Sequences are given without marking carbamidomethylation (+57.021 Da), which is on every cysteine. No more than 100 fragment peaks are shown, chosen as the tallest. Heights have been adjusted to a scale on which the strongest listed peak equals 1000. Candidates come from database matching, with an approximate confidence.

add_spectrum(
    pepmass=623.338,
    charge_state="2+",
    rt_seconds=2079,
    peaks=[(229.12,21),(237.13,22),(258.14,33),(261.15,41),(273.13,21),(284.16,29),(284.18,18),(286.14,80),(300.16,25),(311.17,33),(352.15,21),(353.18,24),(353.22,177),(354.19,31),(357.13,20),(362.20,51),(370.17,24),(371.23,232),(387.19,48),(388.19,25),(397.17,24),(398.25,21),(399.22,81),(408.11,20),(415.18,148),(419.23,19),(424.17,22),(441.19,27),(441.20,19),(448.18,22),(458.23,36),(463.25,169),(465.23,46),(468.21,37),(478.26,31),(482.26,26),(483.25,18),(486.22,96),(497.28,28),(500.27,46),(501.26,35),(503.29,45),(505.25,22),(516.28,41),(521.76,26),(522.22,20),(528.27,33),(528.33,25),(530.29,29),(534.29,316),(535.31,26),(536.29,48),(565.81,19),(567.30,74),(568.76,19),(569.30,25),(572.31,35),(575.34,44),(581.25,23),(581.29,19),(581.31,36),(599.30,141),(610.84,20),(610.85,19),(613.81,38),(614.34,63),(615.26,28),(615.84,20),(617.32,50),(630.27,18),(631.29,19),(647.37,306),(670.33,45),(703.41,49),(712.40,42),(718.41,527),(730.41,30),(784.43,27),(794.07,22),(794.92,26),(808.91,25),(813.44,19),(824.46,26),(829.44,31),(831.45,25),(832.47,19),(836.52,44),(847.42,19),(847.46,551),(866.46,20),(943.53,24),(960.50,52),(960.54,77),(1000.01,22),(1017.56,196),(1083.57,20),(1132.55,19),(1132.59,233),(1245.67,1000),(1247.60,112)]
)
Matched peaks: y3 +GGK 261.15; y4 +T 362.20; y5 +T 463.25; y6 +A 534.29; y7 +L 647.37; y8 +A 718.41; y9 +E 847.46; y10 +L 960.54; y11 +G 1017.56; y12 +N(deam) 1132.59; b2 +LN(deam) 229.12; b3 +G 286.14; b4 +L 399.22; b5 +E 528.27; b6 +A 599.30; b7 +L 712.40; y6-H2O 516.28; y9-H2O 829.44; y10-NH3 943.53; y11-H2O²⁺ 500.27; b6-H2O 581.29; b9-H2O 866.46; a4 371.23; precursor-H2O²⁺ 614.34; precursor 1245.67; internal-GLE 300.16; internal-N(deam)GLE 415.18
Rank 1: LN(deam)GLEALATTGGK (confidence 0.99)
Elemental formula: C53H92N14O20; Monoisotopic mass: 1244.6612 Da; Share of listed intensity explained: 65%; Bonds covered: 10 of 12; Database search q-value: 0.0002; Protein match: TonB-dependent receptor (CCNA_00451, A0A0H3C3S0); Order not shown by the fragments: G11-K13

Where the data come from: The analysed material came from Caulobacter vibrioides NA1000. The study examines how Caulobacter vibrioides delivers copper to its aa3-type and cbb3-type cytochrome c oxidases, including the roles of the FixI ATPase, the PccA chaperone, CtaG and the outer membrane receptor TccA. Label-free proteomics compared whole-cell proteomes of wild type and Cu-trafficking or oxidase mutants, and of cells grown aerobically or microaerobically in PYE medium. The sample: strain: NA1000; material: whole cells. Cleaved with trypsin. Spectra were acquired on timsTOF Pro.